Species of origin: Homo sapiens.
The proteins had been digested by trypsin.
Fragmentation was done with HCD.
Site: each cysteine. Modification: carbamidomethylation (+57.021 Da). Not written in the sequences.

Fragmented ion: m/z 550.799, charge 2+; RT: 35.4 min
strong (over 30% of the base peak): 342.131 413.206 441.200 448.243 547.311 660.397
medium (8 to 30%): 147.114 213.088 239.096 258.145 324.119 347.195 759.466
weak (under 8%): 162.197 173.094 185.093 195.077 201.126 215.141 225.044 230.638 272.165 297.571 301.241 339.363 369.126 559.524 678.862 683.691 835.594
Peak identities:
y1: 147.11
y3: 347.20
y4: 448.24
y5: 547.31
y6: 660.40
y7: 759.47
b2: 213.09
b3: 342.13
b4: 441.20
y2-18: 258.15
b2-18: 195.08
b3-18: 324.12
a2: 185.09
a4: 413.21
internal-TA: 173.09
internal-VT: 201.13
Likeliest peptide: [Gln->pyro-Glu]-QTEVLVTAEK
Match probability: 0.99
Modifications: cyclisation to pyroglutamate on the N-terminus; Theoretical neutral mass: 1099.5761 Da; Share of listed intensity explained: 80%; Backbone bonds with an ion: 7 of 9; Protein: Protein angel homolog 2 (ANGEL2, Q5VTE6); Location: 431-440; Protein's organism: Homo sapiens; Measured neutral mass: 1099.583 Da